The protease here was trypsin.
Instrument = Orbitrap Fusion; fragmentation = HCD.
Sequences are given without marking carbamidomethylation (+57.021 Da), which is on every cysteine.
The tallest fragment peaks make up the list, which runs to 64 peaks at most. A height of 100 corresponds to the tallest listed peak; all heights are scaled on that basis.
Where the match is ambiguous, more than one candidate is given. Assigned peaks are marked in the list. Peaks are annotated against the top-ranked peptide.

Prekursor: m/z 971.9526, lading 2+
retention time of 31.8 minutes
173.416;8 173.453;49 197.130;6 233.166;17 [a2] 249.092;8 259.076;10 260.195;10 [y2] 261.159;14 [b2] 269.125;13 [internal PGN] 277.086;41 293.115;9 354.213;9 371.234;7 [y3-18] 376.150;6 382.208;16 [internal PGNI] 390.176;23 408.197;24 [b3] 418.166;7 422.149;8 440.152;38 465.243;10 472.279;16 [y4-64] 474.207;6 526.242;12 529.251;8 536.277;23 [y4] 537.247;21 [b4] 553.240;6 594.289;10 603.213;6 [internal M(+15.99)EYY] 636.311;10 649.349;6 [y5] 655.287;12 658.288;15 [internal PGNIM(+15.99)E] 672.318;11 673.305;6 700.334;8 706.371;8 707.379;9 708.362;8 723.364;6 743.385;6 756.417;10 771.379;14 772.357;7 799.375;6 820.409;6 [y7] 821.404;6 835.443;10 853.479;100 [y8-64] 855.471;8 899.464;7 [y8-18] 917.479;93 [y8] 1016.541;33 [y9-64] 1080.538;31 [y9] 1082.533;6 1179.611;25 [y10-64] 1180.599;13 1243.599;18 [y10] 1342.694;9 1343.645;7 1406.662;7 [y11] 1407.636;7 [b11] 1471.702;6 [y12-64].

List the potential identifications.
FLM(+15.99)EYYYPGNIM(+15.99)ELK
Estimated confidence: near certain, 99%

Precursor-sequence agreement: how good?
Theoretical m/z = 971.9519, thus error = +0.7 ppm.

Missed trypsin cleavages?
None.

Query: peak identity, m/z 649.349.
m/z 649.349 is labelled y5, which refers to the last 5 residues (IMELK), charge 1+.

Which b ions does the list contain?
b2, b3, b4 and b11.